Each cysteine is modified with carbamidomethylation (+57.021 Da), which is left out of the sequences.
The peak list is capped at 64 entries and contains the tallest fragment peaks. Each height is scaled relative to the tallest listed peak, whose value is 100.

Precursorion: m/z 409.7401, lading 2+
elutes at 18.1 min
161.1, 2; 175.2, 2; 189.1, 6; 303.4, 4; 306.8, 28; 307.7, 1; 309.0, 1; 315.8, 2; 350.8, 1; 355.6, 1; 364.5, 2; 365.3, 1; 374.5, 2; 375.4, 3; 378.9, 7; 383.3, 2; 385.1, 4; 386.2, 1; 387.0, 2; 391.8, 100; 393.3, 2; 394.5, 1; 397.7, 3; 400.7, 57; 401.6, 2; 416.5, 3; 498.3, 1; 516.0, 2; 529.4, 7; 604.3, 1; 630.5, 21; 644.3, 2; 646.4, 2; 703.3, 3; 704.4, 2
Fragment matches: 161.1 [a(2)+] | 189.1 [b(2)+] | 303.4 [y(2)+] | 306.8 [y(5)-H2O++] | 375.4 [a(4)+] | 385.1 [b(4)-H2O+] | 386.2 [b(4)-H2O+ isotope] | 400.7 [p-H2O++] | 416.5 [y(3)+] | 529.4 [y(4)+] | 630.5 [y(5)+] | 644.3 [b(6)+]
Best hit: TSTLIQR
Confidence: very high
Alternative assignments: none close
Modified residues: none
Molecular formula: C34H63N11O12
Measured neutral mass: 817.466 Da

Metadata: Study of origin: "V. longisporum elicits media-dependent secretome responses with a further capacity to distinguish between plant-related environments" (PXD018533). Sample source (organism): Verticillium longisporum. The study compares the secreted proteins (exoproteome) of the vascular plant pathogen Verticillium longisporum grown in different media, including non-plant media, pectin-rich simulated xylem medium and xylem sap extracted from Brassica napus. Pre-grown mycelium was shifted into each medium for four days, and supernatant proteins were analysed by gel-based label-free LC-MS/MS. The sample: strain: Vl43; material: culture supernatant (exoproteome); medium: simulated xylem medium; time: 4 days in test medium after 4 days pre-culture. Proteins were cut into peptides with trypsin. Recorded with CID fragmentation (instrument: LTQ Orbitrap Velos). Fragment masses are of low resolution, good to about 0.5 m/z.